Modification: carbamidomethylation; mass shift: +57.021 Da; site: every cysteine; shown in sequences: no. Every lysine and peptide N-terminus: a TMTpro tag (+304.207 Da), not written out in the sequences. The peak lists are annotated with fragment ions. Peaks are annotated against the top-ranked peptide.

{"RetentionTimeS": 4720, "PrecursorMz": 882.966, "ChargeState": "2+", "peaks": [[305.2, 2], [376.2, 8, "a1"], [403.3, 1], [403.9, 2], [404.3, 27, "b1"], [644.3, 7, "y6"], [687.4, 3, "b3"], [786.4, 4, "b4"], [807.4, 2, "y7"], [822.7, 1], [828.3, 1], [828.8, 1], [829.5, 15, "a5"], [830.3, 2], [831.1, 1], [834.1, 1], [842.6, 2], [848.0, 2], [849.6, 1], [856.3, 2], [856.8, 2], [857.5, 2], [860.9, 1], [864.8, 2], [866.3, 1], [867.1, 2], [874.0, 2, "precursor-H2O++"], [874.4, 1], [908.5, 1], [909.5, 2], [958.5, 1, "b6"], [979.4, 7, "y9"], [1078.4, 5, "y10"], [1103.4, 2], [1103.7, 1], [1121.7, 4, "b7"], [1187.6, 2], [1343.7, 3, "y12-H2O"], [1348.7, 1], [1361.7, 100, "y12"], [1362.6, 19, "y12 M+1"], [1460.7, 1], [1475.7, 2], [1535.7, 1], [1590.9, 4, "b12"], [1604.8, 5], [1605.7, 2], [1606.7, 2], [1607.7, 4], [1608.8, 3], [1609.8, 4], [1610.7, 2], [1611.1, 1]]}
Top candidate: VPWVATYPGAEDR
Conf.: 0.99
Lower-ranked matches: none in contention
Modifications: only the fixed ones
Formula: C75[13C]7H122N18[15N]2O23
Share of listed intensity explained: 76%
Backbone bonds with an ion: 6 of 12
Protein: Aromatic-amino-acid aminotransferase (KY5_4552, A0A291QCQ6)
Protein positions: 221-233
Organism: Streptomyces formicae
Residues whose order the peaks leave open: P2-W3, A5-T6, P8-D12

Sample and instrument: Organism: Streptomyces formicae. Conditions of this sample: material: whole-cell biomass; medium: SFM agar; time: 5 days growth. The sample was digested using trypsin. Recorded with CID fragmentation (instrument: Orbitrap Eclipse). Fragment tolerance: 0.5 m/z.